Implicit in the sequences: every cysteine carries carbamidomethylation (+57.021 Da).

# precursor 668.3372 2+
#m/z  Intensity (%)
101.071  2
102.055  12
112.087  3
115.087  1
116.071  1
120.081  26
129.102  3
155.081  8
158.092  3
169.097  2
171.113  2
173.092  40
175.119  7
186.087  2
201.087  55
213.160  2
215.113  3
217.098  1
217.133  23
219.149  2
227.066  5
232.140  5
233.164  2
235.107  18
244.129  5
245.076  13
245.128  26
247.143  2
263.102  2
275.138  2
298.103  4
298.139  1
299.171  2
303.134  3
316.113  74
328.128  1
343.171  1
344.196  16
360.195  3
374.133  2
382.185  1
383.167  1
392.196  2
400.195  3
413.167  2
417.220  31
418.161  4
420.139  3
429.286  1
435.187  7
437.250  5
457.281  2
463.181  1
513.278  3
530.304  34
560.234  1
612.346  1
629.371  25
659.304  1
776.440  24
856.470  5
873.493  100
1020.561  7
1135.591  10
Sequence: AEDFPFVLGQGR (99%)
Mods: none | Molecular formula: C61H90N16O18 | Protein: Trigger factor (tig, Q7WK84) | Protein positions: 184-195 | Organism: Bordetella bronchiseptica | Measured neutral mass: 1334.660 Da | Order not fixed by the main ion series: A1-E2
Explained peaks: 175.119: y1 +R, 232.140: y2 +G, 360.195: y3 +Q, 417.220: y4 +G, 530.304: y5 +L, 629.371: y6 +V, 776.440: y7 +F, 873.493: y8 +P, 437.250: y8++, 1020.561: y9 +F, 1135.591: y10 +D, 201.087: b2 +AE, 316.113: b3 +D, 463.181: b4 +F, 560.234: b5 +P, 158.092: y1-NH3, 215.113: y2-NH3, 343.171: y3-NH3, 400.195: y4-NH3, 513.278: y5-NH3, 612.346: y6-NH3, 856.470: y8-NH3, 298.103: b3-H2O, 173.092: a2, 435.187: a4, 171.113: int(LG), 186.087: int(GQ), 213.160: int(VL), 217.133: int(FP-CO), 219.149: int(FV-CO), 227.066: int(ED-H2O), 235.107: int(DF-CO), 245.076: int(ED), 245.128: int(FP), 247.143: int(FV), 263.102: int(DF), 299.171: int(LGQ), 344.196: int(PFV), 392.196: int(FPF), 457.281: int(PFVL), 101.071: immonium Q, 102.055: immonium E, 112.087: immonium R-NH3, 120.081: immonium F

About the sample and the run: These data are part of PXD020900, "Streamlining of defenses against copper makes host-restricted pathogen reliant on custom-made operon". Sample from Bordetella bronchiseptica. Recorded for this sample: material: cells; medium: Stainer-Scholte medium. The digesting enzyme was trypsin. What were the spectra measured on? Q Exactive.